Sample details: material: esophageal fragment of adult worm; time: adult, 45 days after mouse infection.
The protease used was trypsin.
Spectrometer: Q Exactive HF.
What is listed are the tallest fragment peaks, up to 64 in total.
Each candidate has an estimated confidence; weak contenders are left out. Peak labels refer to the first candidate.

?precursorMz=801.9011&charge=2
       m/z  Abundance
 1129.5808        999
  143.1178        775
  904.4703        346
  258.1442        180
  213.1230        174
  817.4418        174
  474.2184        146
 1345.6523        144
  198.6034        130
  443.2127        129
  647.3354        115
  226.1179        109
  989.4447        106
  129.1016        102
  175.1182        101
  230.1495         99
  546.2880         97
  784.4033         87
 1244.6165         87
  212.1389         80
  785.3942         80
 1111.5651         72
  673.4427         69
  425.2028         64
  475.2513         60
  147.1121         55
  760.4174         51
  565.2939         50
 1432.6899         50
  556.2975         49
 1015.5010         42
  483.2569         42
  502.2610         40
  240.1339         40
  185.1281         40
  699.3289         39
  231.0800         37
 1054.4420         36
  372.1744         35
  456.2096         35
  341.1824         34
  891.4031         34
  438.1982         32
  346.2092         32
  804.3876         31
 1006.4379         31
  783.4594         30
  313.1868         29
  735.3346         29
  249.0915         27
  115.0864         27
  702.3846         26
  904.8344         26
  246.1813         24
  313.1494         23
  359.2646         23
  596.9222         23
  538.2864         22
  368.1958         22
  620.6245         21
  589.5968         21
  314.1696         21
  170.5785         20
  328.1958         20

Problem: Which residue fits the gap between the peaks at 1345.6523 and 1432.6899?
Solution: The residue mass of serine (S) is 87.0320, which matches the gap of 87.0376.

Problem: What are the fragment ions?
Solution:
m/z 147.1121: y1 +K
m/z 346.2092: y3 +QA
m/z 475.2513: y4 +E
m/z 546.2880: y5 +A
m/z 647.3354: y6 +T
m/z 760.4174: y7 +L
m/z 817.4418: y8 +G
m/z 904.4703: y9 +S
m/z 1129.5808: y11 +PQ
m/z 565.2939: y11++
m/z 1244.6165: y12 +D
m/z 1345.6523: y13 +T
m/z 1432.6899: y14 +S
m/z 258.1442: b2 +[Carbamidomethyl]-LS
m/z 474.2184: b4 +TD
m/z 699.3289: b6 +PQ
m/z 129.1016: y1-H2O
m/z 328.1958: y3-H2O
m/z 1015.5010: y10-NH3
m/z 1111.5651: y11-H2O
m/z 240.1339: b2-H2O
m/z 341.1824: b3-H2O
m/z 456.2096: b4-H2O
m/z 143.1178: a1
m/z 230.1495: a2
m/z 226.1179: internal PQ
m/z 313.1494: internal PQS
m/z 483.2569: internal PQSGL

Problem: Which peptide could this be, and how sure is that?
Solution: [Carbamidomethyl]-LSTDPQSGLTAEQAK (confidence 85%)

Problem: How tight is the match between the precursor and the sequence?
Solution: m/z (calc) = 801.9021; error = -1.3 ppm.

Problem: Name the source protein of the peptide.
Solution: Sodium/potassium-transporting ATPase subunit alpha (A0A3Q0KLP2), residues 51 to 65 (shared; other genes: 1).